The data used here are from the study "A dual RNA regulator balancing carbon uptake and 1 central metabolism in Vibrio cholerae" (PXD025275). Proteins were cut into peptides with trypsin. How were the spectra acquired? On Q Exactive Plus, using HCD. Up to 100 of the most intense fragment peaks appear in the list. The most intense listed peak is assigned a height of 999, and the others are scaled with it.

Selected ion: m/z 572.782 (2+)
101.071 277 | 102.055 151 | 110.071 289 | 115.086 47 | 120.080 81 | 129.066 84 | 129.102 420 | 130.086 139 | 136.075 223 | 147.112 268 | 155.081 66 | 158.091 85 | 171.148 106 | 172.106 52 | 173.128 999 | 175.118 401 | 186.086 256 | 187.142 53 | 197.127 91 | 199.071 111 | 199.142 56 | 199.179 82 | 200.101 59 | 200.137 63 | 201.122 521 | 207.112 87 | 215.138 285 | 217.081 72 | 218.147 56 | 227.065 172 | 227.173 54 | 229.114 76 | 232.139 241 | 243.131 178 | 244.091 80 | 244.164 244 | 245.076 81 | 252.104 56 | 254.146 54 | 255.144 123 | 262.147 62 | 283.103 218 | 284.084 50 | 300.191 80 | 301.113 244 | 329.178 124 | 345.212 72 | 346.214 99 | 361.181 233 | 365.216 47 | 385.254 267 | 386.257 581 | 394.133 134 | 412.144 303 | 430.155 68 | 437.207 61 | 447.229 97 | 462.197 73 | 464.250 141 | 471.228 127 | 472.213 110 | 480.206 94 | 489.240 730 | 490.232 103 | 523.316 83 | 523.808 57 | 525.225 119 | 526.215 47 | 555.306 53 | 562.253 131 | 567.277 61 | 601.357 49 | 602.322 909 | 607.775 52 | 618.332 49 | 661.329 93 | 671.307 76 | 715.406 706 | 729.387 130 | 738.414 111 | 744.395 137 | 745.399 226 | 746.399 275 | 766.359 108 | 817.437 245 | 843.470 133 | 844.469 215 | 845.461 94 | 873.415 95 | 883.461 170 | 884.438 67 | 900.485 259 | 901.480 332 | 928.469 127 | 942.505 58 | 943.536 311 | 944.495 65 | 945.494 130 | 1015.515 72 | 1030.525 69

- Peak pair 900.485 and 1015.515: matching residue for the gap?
  Peak-to-peak difference 115.030; matches aspartate (D), residue mass 115.027.

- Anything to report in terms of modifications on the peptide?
  No modifications to list.

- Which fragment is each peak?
  101.071 [imm. Q]; 102.055 [a1]; 158.091 [y1-NH3]; 175.118 [y1]; 217.081 [a2]; 227.065 [b2-H2O]; 232.139 [y2]; 245.076 [b2]; 284.084 [b3-H2O]; 301.113 [int(DGQ)]; 361.181 [y3]; 412.144 [b4-H2O]; 430.155 [b4]; 471.228 [y4-H2O]; 472.213 [y4-NH3]; 489.240 [y4]; 525.225 [b5-H2O]; 526.215 [b5-NH3]; 602.322 [y5]; 715.406 [y6]; 843.470 [y7]; 883.461 [y8-NH3]; 900.485 [y8]; 1015.515 [y9]

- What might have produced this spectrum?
  EDGQLIQEGR (0.99)

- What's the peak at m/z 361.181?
  Peak at m/z 361.181, assigned y3: the last 3 residues (EGR), charge 1+.